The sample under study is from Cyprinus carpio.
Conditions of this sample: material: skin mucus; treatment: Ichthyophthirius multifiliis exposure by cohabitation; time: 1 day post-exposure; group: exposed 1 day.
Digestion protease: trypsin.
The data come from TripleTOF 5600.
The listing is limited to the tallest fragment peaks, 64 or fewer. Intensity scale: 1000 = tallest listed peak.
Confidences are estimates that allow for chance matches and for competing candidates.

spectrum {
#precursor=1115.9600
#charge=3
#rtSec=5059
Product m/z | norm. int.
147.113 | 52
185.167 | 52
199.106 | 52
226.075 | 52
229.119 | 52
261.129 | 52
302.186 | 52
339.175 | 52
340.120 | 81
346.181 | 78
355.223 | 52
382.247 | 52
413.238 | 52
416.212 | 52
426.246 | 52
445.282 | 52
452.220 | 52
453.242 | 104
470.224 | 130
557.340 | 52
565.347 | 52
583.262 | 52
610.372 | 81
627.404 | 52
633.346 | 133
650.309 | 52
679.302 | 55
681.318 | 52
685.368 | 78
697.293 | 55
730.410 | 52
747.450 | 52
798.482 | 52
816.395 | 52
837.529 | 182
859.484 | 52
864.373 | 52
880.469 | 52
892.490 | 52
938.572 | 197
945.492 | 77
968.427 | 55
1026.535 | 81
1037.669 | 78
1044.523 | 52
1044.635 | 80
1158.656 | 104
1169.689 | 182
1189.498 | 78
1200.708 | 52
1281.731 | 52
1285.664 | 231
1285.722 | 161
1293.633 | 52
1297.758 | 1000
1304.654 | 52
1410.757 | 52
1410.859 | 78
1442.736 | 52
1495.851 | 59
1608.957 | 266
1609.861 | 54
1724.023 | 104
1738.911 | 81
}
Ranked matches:
1) GELSTIKSEVLQPIQNPTLPYVTPIPGGLRK (0.90)
Mods: none; Molecular formula: C152H253N39O45; Error: -3.8 ppm; Bonds covered: 11 of 30; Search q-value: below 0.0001; Species: Cyprinus carpio; Order taken from the database: G1-E9, V10-Q12, P13-I14, Q15-N16, P17-T18, Y21-V22, P24-I25, P26-R30
Fragment matches: y(1) = 147.113; EV internal = 229.119; b(5)-H2O = 470.224; y(6)-NH3 = 610.372; y(6) = 627.404; y(14)-H2O 2+ = 747.450; y(8) = 837.529; y(9) = 938.572; b(9) = 945.492; b(10)-H2O = 1026.535; y(11) = 1200.708; b(12) = 1285.722; y(12) = 1297.758; y(13) = 1410.859; b(14) = 1495.851; y(15) = 1608.957